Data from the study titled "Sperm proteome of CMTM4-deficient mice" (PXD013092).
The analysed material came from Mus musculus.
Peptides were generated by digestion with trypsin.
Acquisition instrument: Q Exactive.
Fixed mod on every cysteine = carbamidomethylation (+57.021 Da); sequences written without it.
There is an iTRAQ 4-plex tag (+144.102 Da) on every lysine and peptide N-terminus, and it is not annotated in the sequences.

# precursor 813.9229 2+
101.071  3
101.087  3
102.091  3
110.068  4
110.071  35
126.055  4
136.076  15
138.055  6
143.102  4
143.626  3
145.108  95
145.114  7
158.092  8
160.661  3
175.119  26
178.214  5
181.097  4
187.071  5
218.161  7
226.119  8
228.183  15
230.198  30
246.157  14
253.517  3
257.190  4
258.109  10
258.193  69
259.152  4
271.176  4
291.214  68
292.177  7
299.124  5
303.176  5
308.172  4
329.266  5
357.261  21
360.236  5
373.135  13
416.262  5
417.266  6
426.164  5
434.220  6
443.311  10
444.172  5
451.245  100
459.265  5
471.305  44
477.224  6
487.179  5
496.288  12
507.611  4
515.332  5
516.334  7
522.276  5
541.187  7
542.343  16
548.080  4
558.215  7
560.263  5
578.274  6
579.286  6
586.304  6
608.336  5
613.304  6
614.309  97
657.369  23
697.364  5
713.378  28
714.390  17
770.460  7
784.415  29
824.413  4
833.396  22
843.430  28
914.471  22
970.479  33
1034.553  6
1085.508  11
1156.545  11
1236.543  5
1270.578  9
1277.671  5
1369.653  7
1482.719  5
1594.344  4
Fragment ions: y1 = 291.214 | y2 = 451.245 | y3 = 614.309 | y4 = 713.378 | y5 = 784.415 | y7 = 970.479 | y8 = 1085.508 | y9 = 1156.545 | y10 = 1270.578 | y11 = 1369.653 | b1 = 258.193 | b2 = 357.261 | b3 = 471.305 | b4 = 542.343 | b5 = 657.369 | b6 = 714.390 | b7 = 843.430 | b8 = 914.471 | y2-NH3 = 434.220 | b6-NH3 = 697.364 | a1 = 230.198 | a2 = 329.266 | a3 = 443.311 | internal AD = 187.071 | internal GEA = 258.109 | internal ADGE = 373.135 | immonium Y = 136.076 | tag ion = 145.108
Top hit: LVNADGEAVYCK, very strong, 99%
PTMs: only the fixed ones
Elemental formula: C65[13C]6H115N17[15N]2O22S
Theoretical neutral mass: 1625.8327 Da
Error: -0.9 ppm
Backbone bonds with an ion: 11 of 11
Organism: Mus musculus